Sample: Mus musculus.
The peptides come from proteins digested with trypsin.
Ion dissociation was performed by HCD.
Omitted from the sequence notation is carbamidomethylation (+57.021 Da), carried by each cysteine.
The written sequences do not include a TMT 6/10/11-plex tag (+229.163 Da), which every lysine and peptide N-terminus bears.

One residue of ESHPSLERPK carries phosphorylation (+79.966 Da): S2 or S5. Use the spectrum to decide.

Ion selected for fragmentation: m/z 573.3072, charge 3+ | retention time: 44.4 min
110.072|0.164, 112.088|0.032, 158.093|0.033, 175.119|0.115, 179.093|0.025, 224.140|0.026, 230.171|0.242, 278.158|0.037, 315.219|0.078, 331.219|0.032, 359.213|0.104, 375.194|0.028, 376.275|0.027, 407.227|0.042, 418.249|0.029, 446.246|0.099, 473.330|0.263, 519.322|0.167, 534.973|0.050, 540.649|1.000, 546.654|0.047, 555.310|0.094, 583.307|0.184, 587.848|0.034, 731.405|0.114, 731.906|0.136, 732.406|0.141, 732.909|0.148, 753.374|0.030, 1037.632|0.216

It is on S5, making the peptide ESHPS(+79.97)LERPK. S5 fits b(2) at 446.246 and b(3) at 583.307; the alternative, S2, fails to.

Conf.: 0.99
Fragment ions:
- imm(H), 110.07
- imm(R-NH3), 112.09
- tag ion, 230.17
- y(3)++, 315.22
- a(1), 331.22
- b(1), 359.21
- b(5)-H3PO4++, 375.19
- y(1), 376.28
- a(2), 418.25
- b(2), 446.25
- y(2), 473.33
- y(7)-H3PO4++, 519.32
- precursor-H3PO4+++, 540.65
- a(3), 555.31
- b(3), 583.31
- y(8)-H3PO4++, 587.85
- y(7)-H3PO4, 1037.63